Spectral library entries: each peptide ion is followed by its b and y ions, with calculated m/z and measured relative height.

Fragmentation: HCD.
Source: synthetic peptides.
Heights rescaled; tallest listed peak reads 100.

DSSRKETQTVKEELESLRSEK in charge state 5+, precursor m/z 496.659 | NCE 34
147.113=100 [y1+]  203.066=18 [b2+]
316.690=8 [y5++]  352.172=13 [b6++]
360.206=35 [y6++]  363.187=13 [y3+]
420.890=9 [b11+++]  424.727=35 [y7++]
449.909=8 [y11+++]  463.904=11 [b12+++]
466.725=10 [b8++]  481.269=47 [y8++]
506.918=9 [b13+++]  516.614=20 [y13+++]
517.249=12 [b9++]  519.289=13 [y4+]
544.613=8 [b14+++]  545.791=24 [y9++]
566.783=22 [b10++]  574.294=13 [b5+]
592.983=9 [y15+++]  610.312=45 [y10++]
630.831=19 [b11++]  632.373=14 [y5+]
674.359=50 [y11++]  695.352=9 [b12++]
703.337=12 [b6+]  719.405=47 [y6+]
723.894=9 [y12++]  774.417=13 [y13++]
848.447=31 [y7+]  961.531=9 [y8+]
1090.574=7 [y9+]

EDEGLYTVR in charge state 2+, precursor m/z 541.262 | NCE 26
175.119=9 [y1+]  245.077=12 [b2+]
269.653=1 [y4++]  274.187=10 [y2+]
326.195=1 [y5++]  354.706=1 [y6++]
374.119=3 [b3+]  375.235=42 [y3+]
419.227=1 [y7++]  431.141=2 [b4+]
476.740=1 [y8++]  538.298=100 [y4+]
544.225=2 [b5+]  651.382=14 [y5+]
707.288=1 [b6+]  708.404=41 [y6+]
808.336=1 [b7+]  837.446=20 [y7+]
952.473=4 [y8+]

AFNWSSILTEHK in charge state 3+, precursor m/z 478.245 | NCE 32
147.113=8 [y1+]  219.113=34 [b2+]
257.635=3 [y4++]  284.172=58 [y2+]
314.177=9 [y5++]  333.156=14 [b3+]
370.719=4 [y6++]  413.214=16 [y3+]
414.235=6 [y7++]  457.751=11 [y8++]
514.262=75 [y4+]  519.235=4 [b4+]
550.790=15 [y9++]  606.267=1 [b5+]
607.812=14 [y10++]  627.346=82 [y5+]
681.346=7 [y11++]  693.299=2 [b6+]
740.430=24 [y6+]  827.462=49 [y7+]
914.494=100 [y8+]  1100.573=7 [y9+]

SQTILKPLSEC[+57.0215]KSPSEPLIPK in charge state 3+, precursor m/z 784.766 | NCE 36
147.113=23 [y1+]  216.098=46 [b2+]
244.166=100 [y2+]  317.146=32 [b3+]
357.250=6 [y3+]  430.230=11 [b4+]
440.761=2 [y8++]  543.314=5 [b5+]
567.386=9 [y5+]  736.893=1 [b13++]
783.461=2 [y7+]  785.419=18 [b14++]
841.445=3 [y15++]  880.514=8 [y8+]
881.545=5 [b8+]  967.546=7 [y9+]
998.525=1 [b18++]  1095.641=1 [y10+]
1257.651=2 [b11+]  1385.746=2 [b12+]
1472.778=2 [b13+]  1681.883=2 [y15+]

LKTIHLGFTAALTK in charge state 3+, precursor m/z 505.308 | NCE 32
147.113=43 [y1+]  242.186=17 [b2+]
248.160=35 [y2+]  297.192=16 [b5++]
361.245=14 [y3+]  432.282=6 [y4+]
503.319=14 [y5+]  506.303=17 [b9++]
529.803=80 [y10++]  577.340=15 [b11++]
586.345=13 [y11++]  593.377=32 [b5+]
604.366=24 [y6+]  636.869=48 [y12++]
700.917=47 [y13++]  751.435=20 [y7+]
808.456=100 [y8+]  910.551=4 [b8+]
921.540=36 [y9+]  1058.599=10 [y10+]
1153.673=11 [b11+]

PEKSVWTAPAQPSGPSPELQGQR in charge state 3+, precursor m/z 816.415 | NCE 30
175.119=5 [y1+]  227.103=9 [b2+]
303.178=1 [y2+]  355.198=11 [b3+]
360.199=12 [y3+]  414.222=25 [y7++]
414.716=8 [b7++]  442.230=3 [b4+]
450.235=4 [b8++]  457.738=2 [y8++]
488.258=10 [y4+]  498.761=5 [b9++]
506.265=15 [y9++]  534.280=4 [b10++]
534.775=15 [y10++]  541.298=7 [b5+]
578.291=5 [y11++]  598.309=10 [b11++]
601.342=14 [y5+]  626.818=91 [y12++]
690.351=1 [b13++]  690.847=4 [y13++]
718.862=1 [b14++]  727.377=13 [b6+]
730.384=6 [y6+]  767.388=2 [b15++]
774.892=17 [y15++]  810.410=13 [y16++]
810.904=4 [b16++]  827.437=53 [y7+]
828.425=26 [b7+]  859.431=1 [b17++]
899.462=47 [b8+]  914.469=11 [y8+]
996.515=2 [b9+]  1011.522=39 [y9+]
1067.552=11 [b10+]  1068.543=35 [y10+]
1155.575=20 [y11+]  1195.611=28 [b11+]
1252.628=100 [y12+]  1379.695=2 [b13+]
1380.687=3 [y13+]  1436.717=3 [b14+]
1451.724=3 [y14+]  1548.776=2 [y15+]

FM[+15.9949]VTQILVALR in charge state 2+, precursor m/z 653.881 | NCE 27
175.119=11 [y1+]  288.203=8 [y2+]
295.111=92 [b2+]  359.240=35 [y3+]
394.180=28 [b3+]  458.309=23 [y4+]
495.227=8 [b4+]  571.393=37 [y5+]
580.347=7 [y10++]  623.286=6 [b5+]
684.477=31 [y6+]  736.370=6 [b6+]
812.535=35 [y7+]  849.454=6 [b7+]
913.583=78 [y8+]  948.522=4 [b8+]
1012.651=100 [y9+]  1019.559=3 [b9+]
1159.687=3 [y10+]